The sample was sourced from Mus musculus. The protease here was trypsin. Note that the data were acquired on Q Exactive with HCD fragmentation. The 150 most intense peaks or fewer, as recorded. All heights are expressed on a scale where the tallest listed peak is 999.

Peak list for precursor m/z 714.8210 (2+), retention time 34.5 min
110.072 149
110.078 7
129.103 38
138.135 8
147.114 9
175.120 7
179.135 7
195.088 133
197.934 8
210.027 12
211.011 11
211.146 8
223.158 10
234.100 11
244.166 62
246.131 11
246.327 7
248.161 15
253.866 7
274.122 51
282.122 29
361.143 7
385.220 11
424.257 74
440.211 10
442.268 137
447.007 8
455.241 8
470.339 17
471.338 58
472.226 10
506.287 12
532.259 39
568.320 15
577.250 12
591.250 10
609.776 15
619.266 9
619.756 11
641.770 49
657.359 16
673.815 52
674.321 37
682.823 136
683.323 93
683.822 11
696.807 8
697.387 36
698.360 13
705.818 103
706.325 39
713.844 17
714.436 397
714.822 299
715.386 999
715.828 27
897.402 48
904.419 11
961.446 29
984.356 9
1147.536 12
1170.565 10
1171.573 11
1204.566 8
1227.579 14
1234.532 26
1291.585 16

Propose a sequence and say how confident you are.
HGSWGSGLDM(+15.99)HTK
Confidence in the match: 99%

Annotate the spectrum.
[(110.072, "imm(H)"), (129.103, "y1-H2O"), (147.114, "y1"), (195.088, "b2"), (248.161, "y2"), (274.122, "int. SW"), (282.122, "b3"), (385.220, "y3"), (472.226, "y9-H2O++"), (532.259, "y4"), (591.250, "b11++"), (641.770, "b12++"), (682.823, "precursor-CH4SO++"), (683.323, "precursor-CH4SO++ isotope"), (683.822, "precursor-CH4SO++ 2nd isotope"), (705.818, "precursor-H2O++"), (706.325, "precursor-H2O++ isotope"), (714.822, "precursor++"), (897.402, "b9"), (904.419, "y8"), (961.446, "y9"), (1147.536, "y10"), (1170.565, "y11-CH4SO"), (1171.573, "y11-CH4SO isotope"), (1227.579, "y12-CH4SO"), (1291.585, "y12")]

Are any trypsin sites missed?
Zero missed sites.

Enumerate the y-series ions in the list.
y1, y2, y3, y4, y8, y9, y10 and y12.

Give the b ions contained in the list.
b2, b3, b9, b11 and b12.